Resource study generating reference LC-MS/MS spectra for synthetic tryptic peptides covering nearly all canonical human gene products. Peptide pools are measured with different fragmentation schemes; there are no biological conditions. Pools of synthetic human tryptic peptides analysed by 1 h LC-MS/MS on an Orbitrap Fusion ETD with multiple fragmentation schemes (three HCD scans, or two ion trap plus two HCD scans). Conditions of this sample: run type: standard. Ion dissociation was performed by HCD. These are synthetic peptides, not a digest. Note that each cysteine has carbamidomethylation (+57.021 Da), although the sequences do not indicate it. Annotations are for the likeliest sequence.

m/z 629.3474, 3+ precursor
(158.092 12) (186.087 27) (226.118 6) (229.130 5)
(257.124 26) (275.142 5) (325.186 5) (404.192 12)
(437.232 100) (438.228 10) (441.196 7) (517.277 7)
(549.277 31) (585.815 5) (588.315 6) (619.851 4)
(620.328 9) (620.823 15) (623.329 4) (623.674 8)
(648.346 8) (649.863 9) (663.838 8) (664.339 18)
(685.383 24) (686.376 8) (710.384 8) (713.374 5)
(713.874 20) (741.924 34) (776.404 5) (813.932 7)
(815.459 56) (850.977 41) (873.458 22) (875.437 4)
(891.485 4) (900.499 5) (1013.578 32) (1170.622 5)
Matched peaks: 549.277 = y4; 275.142 = y4(2+); 648.346 = y5 +V; 776.404 = y6 +Q; 873.458 = y7 +P; 437.232 = y7(2+); 1170.622 = y10 +PSI; 585.815 = y10(2+); 649.863 = y11(2+) +K; 685.383 = y12(2+) +A; 741.924 = y13(2+) +L; 815.459 = y14(2+) +F; 850.977 = y15(2+) +A; 186.087 = b2 +NA; 257.124 = b3 +A; 404.192 = b4 +F; 517.277 = b5 +L; 588.315 = b6 +A; 900.499 = b9 +KPS; 1013.578 = b10 +I; 619.851 = b12(2+) +PQ; 158.092 = a2; 229.130 = a3; 623.674 = parent-NH3(3+); 226.118 = int. PQ; 325.186 = int. PQV
Rank 1: NAAFLAKPSIPQVPNYR - 99%
Mods: none
Formula: C87H136N24O23
Intensity explained: 80%
Backbone bonds with an ion: 11 of 16
Residues whose order the peaks leave open: N1-A2, P8-S9, P14-R17